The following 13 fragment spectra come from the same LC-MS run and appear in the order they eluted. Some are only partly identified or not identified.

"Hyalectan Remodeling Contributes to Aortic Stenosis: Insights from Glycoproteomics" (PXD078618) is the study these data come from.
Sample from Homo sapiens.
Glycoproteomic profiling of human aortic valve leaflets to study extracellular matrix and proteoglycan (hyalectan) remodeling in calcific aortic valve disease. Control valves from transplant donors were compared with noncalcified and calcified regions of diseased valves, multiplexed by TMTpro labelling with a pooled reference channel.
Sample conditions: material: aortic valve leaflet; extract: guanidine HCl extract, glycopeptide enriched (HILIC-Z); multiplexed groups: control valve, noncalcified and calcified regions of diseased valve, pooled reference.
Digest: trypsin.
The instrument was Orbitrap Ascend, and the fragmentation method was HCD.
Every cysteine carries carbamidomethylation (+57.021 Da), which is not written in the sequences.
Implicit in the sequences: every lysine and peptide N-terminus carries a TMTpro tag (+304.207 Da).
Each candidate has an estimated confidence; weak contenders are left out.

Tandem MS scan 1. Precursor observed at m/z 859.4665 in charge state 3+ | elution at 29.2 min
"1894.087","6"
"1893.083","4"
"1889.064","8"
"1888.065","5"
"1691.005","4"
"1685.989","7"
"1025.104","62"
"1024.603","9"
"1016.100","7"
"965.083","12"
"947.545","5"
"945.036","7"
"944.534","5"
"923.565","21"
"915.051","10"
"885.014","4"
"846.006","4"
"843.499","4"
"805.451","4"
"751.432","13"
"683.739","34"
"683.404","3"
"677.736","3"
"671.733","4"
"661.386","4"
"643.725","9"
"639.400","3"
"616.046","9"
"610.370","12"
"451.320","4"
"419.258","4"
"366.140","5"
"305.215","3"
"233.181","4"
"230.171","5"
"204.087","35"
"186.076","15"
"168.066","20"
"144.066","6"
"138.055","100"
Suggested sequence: NLEKN[Glycan:HexNAc2Hex2]STK
Confidence in the match: very likely, 90%
Species: Homo sapiens
Explained peaks: 138.055 -> HexNAc fragment; 1025.104 -> Y1++; 204.087 -> HexNAc; 683.739 -> Y1+++; 923.565 -> Y0++; 168.066 -> HexNAc-2H2O; 186.076 -> HexNAc-H2O; 751.432 -> Y2+++; 616.046 -> Y0+++; 144.066 -> HexNAc fragment; 366.140 -> HexHexNAc; 805.451 -> Y3+++; 451.320 -> y1; 419.258 -> b1; 661.386 -> b3; 305.215 -> intact tag; 639.400 -> y3

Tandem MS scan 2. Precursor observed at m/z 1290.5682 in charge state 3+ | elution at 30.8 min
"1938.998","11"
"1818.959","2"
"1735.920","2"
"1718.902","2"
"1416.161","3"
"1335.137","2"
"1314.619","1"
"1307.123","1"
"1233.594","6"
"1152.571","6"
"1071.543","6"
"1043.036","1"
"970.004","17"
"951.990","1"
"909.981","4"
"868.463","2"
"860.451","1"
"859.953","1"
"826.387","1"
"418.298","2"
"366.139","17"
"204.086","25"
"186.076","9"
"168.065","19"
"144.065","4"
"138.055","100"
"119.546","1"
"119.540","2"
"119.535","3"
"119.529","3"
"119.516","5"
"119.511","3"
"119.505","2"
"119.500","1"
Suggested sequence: IHQN[Glycan:HexNAc5Hex6Fuc1]ITYQVCR
Confidence in the match: very likely, 90%
Species: Homo sapiens
Explained peaks: 138.055 -> HexNAc fragment; 204.086 -> HexNAc; 168.065 -> HexNAc-2H2O; 970.004 -> Y1++; 366.139 -> HexHexNAc; 1938.998 -> Y1; 186.076 -> HexNAc-H2O; 1071.543 -> Y2++; 1233.594 -> Y4++; 1152.571 -> Y3++; 144.065 -> HexNAc fragment; 868.463 -> Y0++; 1735.920 -> Y0; 418.298 -> b1; 1314.619 -> Y5++; 1043.036 -> Y1+Fuc++; 826.387 -> y6

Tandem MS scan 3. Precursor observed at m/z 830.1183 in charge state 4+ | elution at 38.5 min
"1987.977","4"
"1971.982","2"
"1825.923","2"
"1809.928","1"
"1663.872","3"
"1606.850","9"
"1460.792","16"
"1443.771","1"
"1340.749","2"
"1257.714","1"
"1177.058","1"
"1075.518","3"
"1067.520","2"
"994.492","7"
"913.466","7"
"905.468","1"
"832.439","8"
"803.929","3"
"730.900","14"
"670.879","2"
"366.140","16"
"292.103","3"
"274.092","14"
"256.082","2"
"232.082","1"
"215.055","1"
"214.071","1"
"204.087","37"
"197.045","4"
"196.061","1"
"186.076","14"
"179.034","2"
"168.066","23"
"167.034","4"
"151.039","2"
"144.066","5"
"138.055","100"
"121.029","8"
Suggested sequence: not identified

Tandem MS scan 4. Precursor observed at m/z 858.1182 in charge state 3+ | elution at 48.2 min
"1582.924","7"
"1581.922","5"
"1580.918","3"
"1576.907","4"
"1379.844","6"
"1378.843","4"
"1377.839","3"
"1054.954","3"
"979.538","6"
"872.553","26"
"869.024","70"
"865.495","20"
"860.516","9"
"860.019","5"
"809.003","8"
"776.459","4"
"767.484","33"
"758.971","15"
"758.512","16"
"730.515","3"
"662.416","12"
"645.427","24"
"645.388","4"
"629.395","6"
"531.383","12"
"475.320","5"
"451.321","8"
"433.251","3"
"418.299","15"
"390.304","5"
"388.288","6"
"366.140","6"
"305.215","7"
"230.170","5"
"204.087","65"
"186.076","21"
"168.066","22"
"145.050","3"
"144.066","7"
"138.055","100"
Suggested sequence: LLNINPNK, glycosylated (about 1038 Da of glycan, composition uncertain)
Confidence in the match: very likely, 90%
Explained peaks: 138.055 -> HexNAc fragment; 869.024 -> Y1++; 204.087 -> HexNAc; 767.484 -> Y0++; 872.553 -> b5; 645.427 -> b3; 168.066 -> HexNAc-2H2O; 186.076 -> HexNAc-H2O; 758.512 -> b4; 418.299 -> b1; 662.416 -> y3; 531.383 -> b2; 451.321 -> y1; 144.066 -> HexNAc fragment; 305.215 -> intact tag; 366.140 -> HexHexNAc; 390.304 -> a1; 645.388 -> y3-NH3; 776.459 -> y4; 730.515 -> a4

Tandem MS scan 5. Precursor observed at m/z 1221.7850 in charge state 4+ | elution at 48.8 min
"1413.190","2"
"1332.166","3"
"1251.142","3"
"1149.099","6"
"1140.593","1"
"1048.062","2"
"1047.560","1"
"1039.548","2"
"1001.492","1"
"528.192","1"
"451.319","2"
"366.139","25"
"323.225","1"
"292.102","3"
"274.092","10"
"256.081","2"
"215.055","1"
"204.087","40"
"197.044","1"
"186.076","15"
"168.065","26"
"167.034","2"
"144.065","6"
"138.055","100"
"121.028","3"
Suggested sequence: not identified

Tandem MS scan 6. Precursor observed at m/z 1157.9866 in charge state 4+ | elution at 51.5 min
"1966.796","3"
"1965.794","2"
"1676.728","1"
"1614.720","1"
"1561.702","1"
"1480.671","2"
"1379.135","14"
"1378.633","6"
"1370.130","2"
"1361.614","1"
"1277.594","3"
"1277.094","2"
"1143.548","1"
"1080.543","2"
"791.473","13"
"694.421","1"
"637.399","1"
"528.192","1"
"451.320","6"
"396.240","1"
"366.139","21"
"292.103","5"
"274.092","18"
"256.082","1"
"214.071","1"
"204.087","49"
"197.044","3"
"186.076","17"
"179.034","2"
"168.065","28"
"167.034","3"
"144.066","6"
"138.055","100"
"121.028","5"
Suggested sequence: none found

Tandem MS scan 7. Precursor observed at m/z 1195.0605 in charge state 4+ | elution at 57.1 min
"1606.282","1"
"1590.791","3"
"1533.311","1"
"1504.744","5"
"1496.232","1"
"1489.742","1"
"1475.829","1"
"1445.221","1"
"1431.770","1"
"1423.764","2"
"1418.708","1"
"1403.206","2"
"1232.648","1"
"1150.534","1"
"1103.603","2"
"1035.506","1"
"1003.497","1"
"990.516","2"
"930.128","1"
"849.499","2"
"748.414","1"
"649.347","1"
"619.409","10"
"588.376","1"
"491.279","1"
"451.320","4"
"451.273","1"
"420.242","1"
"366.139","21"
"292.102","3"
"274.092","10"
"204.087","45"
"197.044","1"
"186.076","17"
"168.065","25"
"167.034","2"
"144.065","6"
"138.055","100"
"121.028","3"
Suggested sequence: ADGTVNQIEGEATPVN[Glycan:HexNAc4Hex5NeuAc1]LTEPAK selected as M+1
Confidence in the match: very likely, 90%
Species: Homo sapiens
Explained peaks: 138.055 -> HexNAc fragment; 204.087 -> HexNAc; 168.065 -> HexNAc-2H2O; 366.139 -> HexHexNAc; 186.076 -> HexNAc-H2O; 619.409 -> y3; 274.092 -> NeuAc-H2O; 144.065 -> HexNAc fragment; 451.320 -> y1; 1590.791 -> b13; 292.102 -> NeuAc; 849.499 -> y5; 1103.603 -> b8; 990.516 -> b7; 748.414 -> b5; 1533.311 -> Y1++; 491.279 -> b2; 1232.648 -> b9; 1418.708 -> b11; 1489.742 -> b12; 1431.770 -> Y0++; 649.347 -> b4

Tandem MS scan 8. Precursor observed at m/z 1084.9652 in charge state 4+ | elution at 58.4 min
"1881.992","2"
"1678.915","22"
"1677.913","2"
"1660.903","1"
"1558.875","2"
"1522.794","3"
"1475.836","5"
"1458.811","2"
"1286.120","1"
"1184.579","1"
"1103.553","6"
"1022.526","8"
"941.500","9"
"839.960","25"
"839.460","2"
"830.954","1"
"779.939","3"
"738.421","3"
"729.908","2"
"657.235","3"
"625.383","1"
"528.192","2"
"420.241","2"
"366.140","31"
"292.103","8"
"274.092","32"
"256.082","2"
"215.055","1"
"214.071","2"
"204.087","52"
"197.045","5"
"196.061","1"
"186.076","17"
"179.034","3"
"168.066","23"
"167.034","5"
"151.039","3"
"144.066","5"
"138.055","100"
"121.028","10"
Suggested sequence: DFVN[Glycan:HexNAc5Hex6NeuAc3]ASSK
Confidence in the match: very likely, 90%
Species: Homo sapiens
Explained peaks: 138.055 -> HexNAc fragment; 204.087 -> HexNAc; 274.092 -> NeuAc-H2O; 366.140 -> HexHexNAc; 839.960 -> Y1++; 168.066 -> HexNAc-2H2O; 1678.915 -> Y1; 186.076 -> HexNAc-H2O; 941.500 -> Y2++; 1022.526 -> Y3++; 292.103 -> NeuAc; 1103.553 -> Y4++; 144.066 -> HexNAc fragment; 1475.836 -> Y0; 738.421 -> Y0++; 657.235 -> HexHexNAcNeuAc; 420.241 -> b1; 1881.992 -> Y2; 528.192 -> Hex2HexNAc; 1184.579 -> Y5++; 625.383 -> y3

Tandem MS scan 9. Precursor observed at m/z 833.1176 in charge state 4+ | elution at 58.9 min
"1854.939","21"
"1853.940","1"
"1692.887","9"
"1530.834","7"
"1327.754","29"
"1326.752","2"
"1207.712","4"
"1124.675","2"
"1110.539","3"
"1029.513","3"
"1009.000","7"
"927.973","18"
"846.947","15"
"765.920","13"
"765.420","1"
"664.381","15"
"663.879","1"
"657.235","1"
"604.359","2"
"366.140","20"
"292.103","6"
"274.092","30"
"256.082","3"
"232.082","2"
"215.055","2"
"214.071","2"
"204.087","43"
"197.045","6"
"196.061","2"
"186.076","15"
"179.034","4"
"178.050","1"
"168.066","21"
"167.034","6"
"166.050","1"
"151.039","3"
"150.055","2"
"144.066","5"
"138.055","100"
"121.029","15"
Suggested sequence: unidentified

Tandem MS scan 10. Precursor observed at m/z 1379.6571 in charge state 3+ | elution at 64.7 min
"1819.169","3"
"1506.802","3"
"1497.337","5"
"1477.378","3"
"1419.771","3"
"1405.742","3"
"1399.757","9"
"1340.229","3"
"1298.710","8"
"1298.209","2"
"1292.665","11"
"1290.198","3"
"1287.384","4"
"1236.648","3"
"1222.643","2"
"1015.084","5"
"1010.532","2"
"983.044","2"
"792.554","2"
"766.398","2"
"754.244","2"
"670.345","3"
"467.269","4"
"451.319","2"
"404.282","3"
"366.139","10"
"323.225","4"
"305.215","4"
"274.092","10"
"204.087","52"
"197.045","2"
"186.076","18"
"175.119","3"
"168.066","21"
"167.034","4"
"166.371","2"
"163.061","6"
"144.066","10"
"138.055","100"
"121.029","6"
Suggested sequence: VSVNTAN[Glycan:HexNAc2Hex7]VTLGPQLMEVTVYR selected as M+1
Confidence in the match: very likely, 90%
Species: Homo sapiens
Explained peaks: 138.055 -> HexNAc fragment; 204.087 -> HexNAc; 168.066 -> HexNAc-2H2O; 186.076 -> HexNAc-H2O; 1292.665 -> y11; 144.066 -> HexNAc fragment; 366.139 -> HexHexNAc; 1399.757 -> Y1++; 1298.710 -> Y0++ 13C; 305.215 -> intact tag; 175.119 -> y1; 1506.802 -> y13; 1405.742 -> y12; 404.282 -> b1; 1010.532 -> y8; 766.398 -> y6; 1298.209 -> Y0++

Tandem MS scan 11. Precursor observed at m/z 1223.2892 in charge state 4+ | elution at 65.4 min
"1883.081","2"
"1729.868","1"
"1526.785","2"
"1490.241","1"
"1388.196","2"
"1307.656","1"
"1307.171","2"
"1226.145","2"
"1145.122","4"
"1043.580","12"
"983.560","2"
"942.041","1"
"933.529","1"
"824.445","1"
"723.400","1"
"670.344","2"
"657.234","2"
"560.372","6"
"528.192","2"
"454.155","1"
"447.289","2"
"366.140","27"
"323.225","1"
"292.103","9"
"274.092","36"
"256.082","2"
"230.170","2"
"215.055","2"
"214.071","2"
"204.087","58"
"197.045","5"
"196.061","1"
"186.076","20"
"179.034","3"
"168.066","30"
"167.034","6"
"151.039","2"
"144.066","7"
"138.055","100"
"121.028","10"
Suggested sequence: no confident match

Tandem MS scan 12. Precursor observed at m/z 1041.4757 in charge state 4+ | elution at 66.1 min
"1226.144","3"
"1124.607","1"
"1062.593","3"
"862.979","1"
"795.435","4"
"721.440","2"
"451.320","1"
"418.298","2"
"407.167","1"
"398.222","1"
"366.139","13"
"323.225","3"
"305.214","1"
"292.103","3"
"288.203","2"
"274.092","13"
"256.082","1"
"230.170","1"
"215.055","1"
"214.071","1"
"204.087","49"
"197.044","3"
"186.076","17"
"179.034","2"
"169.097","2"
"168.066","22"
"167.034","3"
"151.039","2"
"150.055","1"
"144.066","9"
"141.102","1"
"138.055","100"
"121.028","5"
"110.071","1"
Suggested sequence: unassigned

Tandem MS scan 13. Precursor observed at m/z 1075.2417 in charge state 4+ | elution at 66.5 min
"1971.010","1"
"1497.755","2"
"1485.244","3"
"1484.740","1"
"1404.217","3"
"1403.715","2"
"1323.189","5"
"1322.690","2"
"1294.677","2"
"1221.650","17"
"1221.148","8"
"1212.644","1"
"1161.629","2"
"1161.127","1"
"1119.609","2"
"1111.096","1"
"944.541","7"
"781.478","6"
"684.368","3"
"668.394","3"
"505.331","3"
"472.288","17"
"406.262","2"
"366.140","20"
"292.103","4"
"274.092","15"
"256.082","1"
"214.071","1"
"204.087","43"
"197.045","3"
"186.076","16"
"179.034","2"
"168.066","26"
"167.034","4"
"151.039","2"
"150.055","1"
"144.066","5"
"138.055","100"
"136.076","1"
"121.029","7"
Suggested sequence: TVYLYPNQTGLPDPLSR with an N-glycan of about 2060 Da, composition not settled
Confidence in the match: very likely, 90%
Explained peaks: 138.055 -> HexNAc fragment; 204.087 -> HexNAc; 168.066 -> HexNAc-2H2O; 366.140 -> HexHexNAc; 472.288 -> y4; 1221.650 -> Y1++ 13C; 186.076 -> HexNAc-H2O; 274.092 -> NeuAc-H2O; 1221.148 -> Y1++; 944.541 -> b5; 781.478 -> b4; 144.066 -> HexNAc fragment; 1323.189 -> Y2++ 13C; 292.103 -> NeuAc; 668.394 -> b3; 684.368 -> y6; 1404.217 -> Y3++ 13C; 1485.244 -> Y4++ 13C; 505.331 -> b2; 406.262 -> b1; 1119.609 -> Y0++; 1322.690 -> Y2++; 1294.677 -> y12; 1403.715 -> Y3++; 1484.740 -> Y4++; 136.076 -> immonium Y